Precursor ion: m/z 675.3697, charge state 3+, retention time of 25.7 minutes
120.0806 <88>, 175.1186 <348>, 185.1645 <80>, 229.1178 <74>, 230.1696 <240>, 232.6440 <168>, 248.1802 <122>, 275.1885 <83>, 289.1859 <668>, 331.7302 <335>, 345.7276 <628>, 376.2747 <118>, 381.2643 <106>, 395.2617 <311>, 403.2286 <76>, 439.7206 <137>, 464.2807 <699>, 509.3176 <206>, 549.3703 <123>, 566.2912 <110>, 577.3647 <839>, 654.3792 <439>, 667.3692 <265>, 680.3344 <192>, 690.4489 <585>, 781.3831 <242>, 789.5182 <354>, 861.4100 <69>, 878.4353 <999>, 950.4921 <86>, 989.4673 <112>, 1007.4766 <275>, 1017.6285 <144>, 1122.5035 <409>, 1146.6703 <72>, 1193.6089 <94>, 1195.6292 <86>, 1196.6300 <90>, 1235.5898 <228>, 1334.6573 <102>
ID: [+229.1629]-PHLIVLDEPTNYLDR
ID confidence: firm
Formula: C89[13C]4H147N22[15N]O27
Monoisotopic mass: 2023.0941 Da
Intensity explained: 81%
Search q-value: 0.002
Protein match: Elongation factor 3 (CTHT_0030910, G0S468)
Location: 934-948
Protein's organism: Chaetomium thermophilum
Stretches of unproven order: P1-H2, L13-D14
Annotated peaks: 175.12 [y1+], 229.12 [int. LD], 230.17 [tag ion], 232.64 [b2++], 289.19 [b3++], 345.73 [b4++], 395.26 [b5++], 403.23 [y3+], 439.72 [y7++], 464.28 [b2+], 509.32 [b7++], 549.37 [a3+], 566.29 [y4+], 577.36 [b3+], 680.33 [y5+], 690.45 [b4+], 781.38 [y6+], 789.52 [b5+], 861.41 [y7-NH3+], 878.44 [y7+], 989.47 [y8-H2O+], 1007.48 [y8+], 1017.63 [b7+], 1122.50 [y9+], 1146.67 [b8+], 1235.59 [y10+], 1334.66 [y11+]

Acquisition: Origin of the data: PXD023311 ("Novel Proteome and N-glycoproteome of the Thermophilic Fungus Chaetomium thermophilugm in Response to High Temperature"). The origin of the sample is Thermochaetoides thermophila. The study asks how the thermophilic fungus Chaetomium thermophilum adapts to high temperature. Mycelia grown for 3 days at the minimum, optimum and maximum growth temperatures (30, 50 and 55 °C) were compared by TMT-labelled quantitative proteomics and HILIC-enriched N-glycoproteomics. Experimental condition: strain: CGMCC 3.17990; material: mycelium; medium: CCM medium; time: 3 days growth; temperature: 30, 50 and 55 °C mixed in one TMT set; fraction: 18. The protein sample was treated with trypsin for digestion. Recorded with HCD fragmentation (instrument: Q Exactive Plus).